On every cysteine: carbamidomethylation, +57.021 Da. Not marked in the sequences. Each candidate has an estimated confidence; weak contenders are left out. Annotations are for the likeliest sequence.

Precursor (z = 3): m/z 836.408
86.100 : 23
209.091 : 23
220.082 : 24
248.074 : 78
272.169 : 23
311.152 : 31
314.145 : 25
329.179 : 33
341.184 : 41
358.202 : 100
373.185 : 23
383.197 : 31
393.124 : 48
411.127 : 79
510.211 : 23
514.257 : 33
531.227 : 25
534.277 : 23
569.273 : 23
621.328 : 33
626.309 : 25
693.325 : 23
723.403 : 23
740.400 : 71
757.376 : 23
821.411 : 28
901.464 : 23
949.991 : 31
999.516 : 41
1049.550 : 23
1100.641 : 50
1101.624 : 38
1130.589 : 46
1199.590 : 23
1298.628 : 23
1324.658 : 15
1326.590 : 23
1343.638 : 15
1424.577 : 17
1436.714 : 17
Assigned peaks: 358.202 = y3 +PNK, 740.400 = y7, 1130.589 = y10 +FKD, 949.991 = y18++, 999.516 = y19++ +V, 248.074 = b2 +CS, 411.127 = b3 +Y, 510.211 = b4 +V, 341.184 = y3-NH3, 626.309 = y6-NH3, 393.124 = b3-H2O
What it could be:
1. CSYVVTNGLGINVFKDPVADPNK - 90%
Elemental formula: C111H175N29O35S
Calculated mass: 2506.2526 Da
Cleavages seen: 7 of 22
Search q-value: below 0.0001
Protein match: Nicotinamide phosphoribosyltransferase (NAMPT, P43490)
Precursor neutral mass: 2506.202 Da

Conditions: Organism(s): Homo sapiens. Sample conditions: strain: induced pluripotent stem cell line 606A1, passage 46; material: cell lysate. Digested with trypsin. The mass spectrometer was TripleTOF 5600.